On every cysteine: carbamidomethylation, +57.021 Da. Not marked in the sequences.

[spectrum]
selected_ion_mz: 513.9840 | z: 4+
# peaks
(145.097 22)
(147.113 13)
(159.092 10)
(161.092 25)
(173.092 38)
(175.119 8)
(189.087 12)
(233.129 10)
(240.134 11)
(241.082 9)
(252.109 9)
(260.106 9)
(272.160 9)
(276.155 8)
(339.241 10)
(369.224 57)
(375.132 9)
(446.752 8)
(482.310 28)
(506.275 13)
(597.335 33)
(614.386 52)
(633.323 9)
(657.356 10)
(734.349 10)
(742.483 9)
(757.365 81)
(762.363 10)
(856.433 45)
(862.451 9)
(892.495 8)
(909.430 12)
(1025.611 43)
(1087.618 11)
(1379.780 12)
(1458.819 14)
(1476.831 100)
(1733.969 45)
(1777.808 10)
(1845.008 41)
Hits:
1. EEQEKAWENFEENKDK: 0.90
Formula: C88H129N23O34
Calculated monoisotopic mass: 2051.9072 Da
Error: -0.2 ppm
Matched intensity: 8%
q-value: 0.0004
Protein's organism: Nematostella vectensis
Stretches of unproven order: E1-N9, E12-D15
What each peak is:
147.113 y1
633.323 y5
762.363 y6
909.430 y7
1777.808 y14-NH3
241.082 b2-H2O
159.092 W immonium

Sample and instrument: The sample originates from Nematostella vectensis. Proteolysis: trypsin. Spectra were acquired on Q Exactive. Where isotope peaks gave a fragment's charge, it was converted to its singly charged m/z.